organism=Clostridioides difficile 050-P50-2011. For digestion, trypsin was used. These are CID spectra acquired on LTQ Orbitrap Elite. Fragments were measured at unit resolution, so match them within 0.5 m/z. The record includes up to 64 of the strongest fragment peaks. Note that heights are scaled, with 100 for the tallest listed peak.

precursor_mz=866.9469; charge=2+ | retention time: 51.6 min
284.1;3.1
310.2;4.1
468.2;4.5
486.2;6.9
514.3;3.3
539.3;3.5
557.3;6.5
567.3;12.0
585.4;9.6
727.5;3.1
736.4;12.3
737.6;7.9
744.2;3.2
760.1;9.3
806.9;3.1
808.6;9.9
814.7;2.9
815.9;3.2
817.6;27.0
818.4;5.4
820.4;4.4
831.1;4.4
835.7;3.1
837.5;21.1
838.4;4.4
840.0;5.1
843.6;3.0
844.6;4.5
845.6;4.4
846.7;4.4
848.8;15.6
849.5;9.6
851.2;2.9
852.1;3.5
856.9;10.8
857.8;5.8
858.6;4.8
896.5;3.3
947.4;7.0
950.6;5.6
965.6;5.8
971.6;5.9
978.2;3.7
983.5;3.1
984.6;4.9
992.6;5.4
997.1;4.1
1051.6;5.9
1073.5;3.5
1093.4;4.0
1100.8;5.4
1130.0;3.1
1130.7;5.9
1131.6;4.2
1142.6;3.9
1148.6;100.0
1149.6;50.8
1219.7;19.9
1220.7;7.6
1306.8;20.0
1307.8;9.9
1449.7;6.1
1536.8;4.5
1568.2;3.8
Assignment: VPSE(me)SAPTLTYNNIGR [90%]
Formula: C75H121N21O26
Calculated monoisotopic mass: 1731.8792 Da
Precursor mass error: +0.0 ppm
Intensity explained: 67%
Cleavages seen: 10 of 15
Precursor neutral mass: 1731.879 Da
Order taken from the database: Y11-R16
Labelled peaks: {"736.4": "y6", "837.5": "y7", "950.6": "y8", "1051.6": "y9", "1148.6": "y10", "1219.7": "y11", "1306.8": "y12", "1449.7": "y13", "1536.8": "y14", "817.6": "y15^2+", "284.1": "b3", "514.3": "b5", "585.4": "b6", "896.5": "b9", "820.4": "y7-NH3", "1130.7": "y10-H2O", "760.1": "y14-H2O^2+", "808.6": "y15-H2O^2+", "567.3": "b6-H2O", "1142.6": "b11-H2O", "486.2": "a5", "557.3": "a6", "838.4": "y7 13C", "1149.6": "y10 13C", "1220.7": "y11 13C", "1307.8": "y12 13C"}